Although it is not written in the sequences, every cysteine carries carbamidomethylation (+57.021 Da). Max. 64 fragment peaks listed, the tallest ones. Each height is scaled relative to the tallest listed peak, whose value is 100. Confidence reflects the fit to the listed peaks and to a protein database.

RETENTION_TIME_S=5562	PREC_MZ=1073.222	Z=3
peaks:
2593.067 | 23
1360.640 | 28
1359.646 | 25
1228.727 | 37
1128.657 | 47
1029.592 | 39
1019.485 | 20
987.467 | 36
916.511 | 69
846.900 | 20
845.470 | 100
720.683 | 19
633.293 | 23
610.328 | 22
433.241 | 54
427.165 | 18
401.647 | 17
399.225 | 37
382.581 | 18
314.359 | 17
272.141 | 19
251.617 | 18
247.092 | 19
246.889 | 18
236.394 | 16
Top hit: ALVDIAM[Oxidation]AQDSEVGDGTTTVVVLAGELLSQAK
Match confidence: low
Neutral mass: 3216.644 Da
Assignments: b4 (399.225) | y4 (433.241) | y8 (845.470) | y9 (916.511) | y10 (1029.592) | y11 (1128.657) | b13 (1359.646) | b13 isotope (1360.640)

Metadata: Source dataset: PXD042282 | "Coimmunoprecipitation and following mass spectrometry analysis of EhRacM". Taxonomy: Entamoeba histolytica HM-1:IMSS. Conditions of this sample: strain: HM-1:IMSS; material: trophozoites; genotype: HA-EhRacM overexpression; treatment: DSP crosslinking; medium: BIS medium; extract: anti-HA co-immunoprecipitation eluate. Digestion of the proteins employed trypsin. Analysis was carried out on Orbitrap Fusion Lumos.